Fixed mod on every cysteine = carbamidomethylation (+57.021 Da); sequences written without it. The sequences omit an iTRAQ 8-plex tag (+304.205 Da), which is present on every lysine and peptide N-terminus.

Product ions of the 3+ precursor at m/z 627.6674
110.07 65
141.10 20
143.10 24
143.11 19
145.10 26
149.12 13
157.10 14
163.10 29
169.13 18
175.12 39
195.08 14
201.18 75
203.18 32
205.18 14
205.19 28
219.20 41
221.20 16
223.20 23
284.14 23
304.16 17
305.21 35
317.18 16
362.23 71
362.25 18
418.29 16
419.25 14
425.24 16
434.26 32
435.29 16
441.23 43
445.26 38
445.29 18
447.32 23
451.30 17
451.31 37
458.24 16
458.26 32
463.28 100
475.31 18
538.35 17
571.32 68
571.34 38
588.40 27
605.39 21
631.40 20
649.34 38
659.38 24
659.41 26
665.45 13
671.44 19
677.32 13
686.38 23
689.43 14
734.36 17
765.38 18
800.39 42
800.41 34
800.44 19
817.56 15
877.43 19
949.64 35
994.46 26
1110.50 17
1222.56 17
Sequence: GTPVIDGHNDLPWR
Assignment confidence: very high
Close rivals: n/a
Chemical formula: C77[13C]7H129N24[15N]O24 | Backbone bonds with an ion: 7 of 13 | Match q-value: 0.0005 | Precursor neutral mass: 1879.980 Da
Labelled peaks:
ion	m/z
imm H	110.07
y1	175.12
b1	362.23
internal-PVID	425.24
a2	435.29
y3-17	441.23
b2-18	445.26
y3	458.26
b2	463.28
y4	571.34
b4	659.41
y6	800.41

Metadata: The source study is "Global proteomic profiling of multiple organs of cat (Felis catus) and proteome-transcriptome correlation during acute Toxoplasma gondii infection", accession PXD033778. The sample was taken from Felis catus. Sample details: time: 7 days post-infection. Enzyme used for proteolysis: trypsin. The mass spectrometer used for acquisition was TripleTOF 5600.